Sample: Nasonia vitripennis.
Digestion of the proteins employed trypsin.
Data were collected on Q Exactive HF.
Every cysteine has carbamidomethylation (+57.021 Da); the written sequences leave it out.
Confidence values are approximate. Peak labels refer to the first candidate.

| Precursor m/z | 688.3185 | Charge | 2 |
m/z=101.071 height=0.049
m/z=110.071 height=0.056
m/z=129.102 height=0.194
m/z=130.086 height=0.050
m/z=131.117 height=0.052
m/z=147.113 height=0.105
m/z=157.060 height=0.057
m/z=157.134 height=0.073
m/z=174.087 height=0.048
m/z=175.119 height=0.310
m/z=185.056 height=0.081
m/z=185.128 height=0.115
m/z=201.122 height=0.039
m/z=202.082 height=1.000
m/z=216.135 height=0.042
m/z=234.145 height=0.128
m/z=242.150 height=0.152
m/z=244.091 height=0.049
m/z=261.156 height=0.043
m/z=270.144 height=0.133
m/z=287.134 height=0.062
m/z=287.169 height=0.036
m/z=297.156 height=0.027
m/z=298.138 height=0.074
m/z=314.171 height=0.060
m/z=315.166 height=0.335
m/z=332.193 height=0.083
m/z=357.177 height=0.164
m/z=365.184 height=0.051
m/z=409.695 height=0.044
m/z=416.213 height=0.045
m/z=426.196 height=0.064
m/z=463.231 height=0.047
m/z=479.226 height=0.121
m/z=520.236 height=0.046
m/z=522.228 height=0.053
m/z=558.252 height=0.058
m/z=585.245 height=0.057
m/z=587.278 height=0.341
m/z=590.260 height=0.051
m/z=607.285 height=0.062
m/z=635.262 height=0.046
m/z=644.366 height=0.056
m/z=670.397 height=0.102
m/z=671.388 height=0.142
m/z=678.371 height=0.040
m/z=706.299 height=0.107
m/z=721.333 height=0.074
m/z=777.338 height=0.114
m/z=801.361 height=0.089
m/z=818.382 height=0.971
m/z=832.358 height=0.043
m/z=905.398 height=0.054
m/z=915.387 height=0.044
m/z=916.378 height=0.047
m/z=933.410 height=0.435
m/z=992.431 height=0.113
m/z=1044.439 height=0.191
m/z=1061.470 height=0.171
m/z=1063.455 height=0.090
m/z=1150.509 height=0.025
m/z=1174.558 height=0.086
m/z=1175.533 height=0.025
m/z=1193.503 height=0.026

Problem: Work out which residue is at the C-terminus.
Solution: Lysine, symbol K.

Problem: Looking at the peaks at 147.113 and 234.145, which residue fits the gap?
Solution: The separation is 87.032, consistent with serine (S) at residue mass 87.032.

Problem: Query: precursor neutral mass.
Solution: (m/z − 1.00728) × 2 = 1374.622 Da.

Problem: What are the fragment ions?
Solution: y_1 147.113; y_2 234.145; y_3 365.184; y_4 479.226; y_5 607.285; y_6 721.333; y_7 818.382; y_7^2 409.695; y_8 933.410; y_9 1061.470; y_10 1174.558; b_2 202.082; b_3 315.166; b_5 558.252; y_1-H2O 129.102; y_1-NH3 130.086; y_2-H2O 216.135; y_5-NH3 590.260; y_7-NH3 801.361; y_8-NH3 916.378; y_9-NH3 1044.439; y_9-H2O^2 522.228; b_2-NH3 185.056; b_3-H2O 297.156; b_3-NH3 298.138; b_4-NH3 426.196; a_2 174.087; a_3 287.169; int LQ 242.150; int QD 244.091; int LQD 357.177; int PNQNM 585.245; imm(Q) 101.071

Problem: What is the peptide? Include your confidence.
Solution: SNLQDPNQNMSK (0.99)
Apparently also in the isolation window: LAEASQAADESER, charge 2, m/z 688.82; its peaks: y_1 175.119; b_2 185.128; b_3 314.171; y_4 520.236; y_5 635.262; y_6 706.299; y_7 777.338; y_8 905.398; y_9 992.431